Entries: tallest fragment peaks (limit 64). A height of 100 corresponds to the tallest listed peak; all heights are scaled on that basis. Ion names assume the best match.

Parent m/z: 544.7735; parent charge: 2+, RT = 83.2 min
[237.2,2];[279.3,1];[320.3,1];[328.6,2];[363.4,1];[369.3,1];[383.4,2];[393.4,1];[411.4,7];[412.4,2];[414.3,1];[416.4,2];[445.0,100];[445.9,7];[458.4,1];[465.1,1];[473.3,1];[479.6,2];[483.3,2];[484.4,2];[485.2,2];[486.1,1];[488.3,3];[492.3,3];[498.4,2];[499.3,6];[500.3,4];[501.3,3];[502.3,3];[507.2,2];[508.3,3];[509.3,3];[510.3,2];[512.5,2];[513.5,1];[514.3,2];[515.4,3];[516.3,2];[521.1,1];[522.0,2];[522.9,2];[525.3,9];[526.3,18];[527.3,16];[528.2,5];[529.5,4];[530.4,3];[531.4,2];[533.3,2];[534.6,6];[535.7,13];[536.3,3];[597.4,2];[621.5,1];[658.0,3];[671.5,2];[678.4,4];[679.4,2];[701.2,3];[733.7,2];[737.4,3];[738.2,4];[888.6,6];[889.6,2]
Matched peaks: 492.3 (y(3) +EM[Carbamidomethyl]R); 678.4 (y(5) +GE); 888.6 (y(7) +PL); 445.0 (y(7)²⁺); 411.4 (b(4)); 535.7 (parent-H2O²⁺); 412.4 (b(4) iso1); 679.4 (y(5) iso1); 889.6 (y(7) iso1)
Putative peptide: LSPLGEEM[Carbamidomethyl]R
Confidence: 55%
Could also be: LSPLGEE[Carbamidomethyl]MR (confidence 20%); something else (confidence 25%)
Neutral mass: 1087.532 Da

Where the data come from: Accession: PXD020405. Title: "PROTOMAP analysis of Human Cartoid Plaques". Sample origin: Homo sapiens. The study compares the proteome of ruptured (ulcerated) regions of human carotid atherosclerotic plaques with stable plaque tissue from the same specimens, using the PROTOMAP approach. Recorded for this sample: material: carotid atherosclerotic plaque tissue; clinical group: carotid atherosclerosis; method: SDS-PAGE in-gel tryptic digest, label-free LC-MS/MS; fraction: gel band 19. Proteins were subjected to digestion with trypsin. Fragmentation mode: CID. The fragment scans are low resolution (about ±0.5 m/z).